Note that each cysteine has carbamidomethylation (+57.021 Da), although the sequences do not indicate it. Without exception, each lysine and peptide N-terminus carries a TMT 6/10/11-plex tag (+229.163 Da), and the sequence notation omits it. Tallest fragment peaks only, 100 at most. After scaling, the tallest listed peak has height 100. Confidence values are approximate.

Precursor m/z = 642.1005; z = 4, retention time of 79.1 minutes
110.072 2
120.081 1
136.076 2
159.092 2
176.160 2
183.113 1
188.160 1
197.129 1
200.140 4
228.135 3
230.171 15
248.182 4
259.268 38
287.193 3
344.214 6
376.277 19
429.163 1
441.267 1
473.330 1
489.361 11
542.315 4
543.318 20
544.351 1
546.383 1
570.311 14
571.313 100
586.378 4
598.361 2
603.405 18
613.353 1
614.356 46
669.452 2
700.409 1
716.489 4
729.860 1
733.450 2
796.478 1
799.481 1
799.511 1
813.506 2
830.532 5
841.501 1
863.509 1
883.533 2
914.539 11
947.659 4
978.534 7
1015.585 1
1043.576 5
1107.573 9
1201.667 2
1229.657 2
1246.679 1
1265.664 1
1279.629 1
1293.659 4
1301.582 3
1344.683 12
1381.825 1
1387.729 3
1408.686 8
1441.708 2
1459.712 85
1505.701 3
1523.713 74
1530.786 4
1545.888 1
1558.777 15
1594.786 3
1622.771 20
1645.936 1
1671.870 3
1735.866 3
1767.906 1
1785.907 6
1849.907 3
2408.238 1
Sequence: M(ox)KEDEWDDVININLK
Confidence in the match: confident
Also possible: none
Modifications: oxidation on M1 | Calculated monoisotopic mass: 2564.3765 Da | Explained intensity: 54% | Cleavages seen: 12 of 14 | Stretches of unproven order: M1-E3
Explained peaks:
159.092	imm W
230.171	cleaved tag
376.277	y_1
489.361	y_2
586.378	y_3-NH3
603.405	y_3
716.489	y_4
799.511	b_3-CH4SO
813.506	y_5-NH3
830.532	y_5
863.509	b_3
914.539	b_4-CH4SO
978.534	b_4
1043.576	b_5-CH4SO
1107.573	b_5
1229.657	b_6-CH4SO
1265.664	a_6
1293.659	b_6
1344.683	b_7-CH4SO
1408.686	b_7
1459.712	b_8-CH4SO
1505.701	b_8-H2O
1523.713	b_8
1558.777	b_9-CH4SO
1594.786	a_9
1622.771	b_9
1671.870	b_10-CH4SO
1735.866	b_10
1785.907	b_11-CH4SO
1849.907	b_11

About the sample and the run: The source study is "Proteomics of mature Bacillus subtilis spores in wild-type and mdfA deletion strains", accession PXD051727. The sample analysed here came from Bacillus subtilis PY79. Sample details: strain: PY79; material: mature spores; extract: high pH reversed-phase peptide fraction; fraction: 4. enzyme=trypsin. Tandem mass spectra were obtained on Orbitrap Fusion.